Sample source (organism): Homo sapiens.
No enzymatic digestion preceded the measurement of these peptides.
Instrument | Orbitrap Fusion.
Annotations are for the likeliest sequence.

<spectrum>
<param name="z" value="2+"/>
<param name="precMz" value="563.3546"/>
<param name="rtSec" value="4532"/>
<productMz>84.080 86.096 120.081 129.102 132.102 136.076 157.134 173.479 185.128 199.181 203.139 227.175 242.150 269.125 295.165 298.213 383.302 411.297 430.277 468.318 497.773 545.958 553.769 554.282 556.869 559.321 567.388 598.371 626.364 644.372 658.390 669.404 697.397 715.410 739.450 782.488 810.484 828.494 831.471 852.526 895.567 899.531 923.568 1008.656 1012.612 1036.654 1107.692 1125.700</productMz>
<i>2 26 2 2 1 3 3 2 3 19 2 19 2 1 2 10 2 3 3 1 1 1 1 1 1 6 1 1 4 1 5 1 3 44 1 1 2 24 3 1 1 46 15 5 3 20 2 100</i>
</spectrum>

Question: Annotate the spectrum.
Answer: y2 +LA 203.139; y4 +RA 430.277; y5 +E 559.321; y6 +V 658.390; y7 +G 715.410; y8 +L 828.494; y9 +A 899.531; y10 +L 1012.612; b2 +LL 227.175; b3 +A 298.213; b4 +L 411.297; b5 +G 468.318; b6 +V 567.388; b8 +ER 852.526; b9 +A 923.568; b10 +L 1036.654; y2-H2O 185.128; y7-H2O 697.397; y8-H2O 810.484; a2 199.181; a4 383.302; a9 895.567; a10 1008.656; precursor 1125.700; ALG internal 242.150; imm. L/I 86.096

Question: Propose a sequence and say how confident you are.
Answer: LLALGVERALA (prob. 99%)

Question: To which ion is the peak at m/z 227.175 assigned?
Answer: Peak at m/z 227.175, assigned b2: the first 2 residues (LL), charge 1+.

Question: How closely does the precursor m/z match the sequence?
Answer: The calculated value is m/z 563.3531, and the resulting error is +2.6 ppm.

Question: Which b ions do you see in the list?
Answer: b2, b3, b4, b5, b6, b8, b9 and b10.

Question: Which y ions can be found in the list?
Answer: y2, y4, y5, y6, y7, y8, y9 and y10.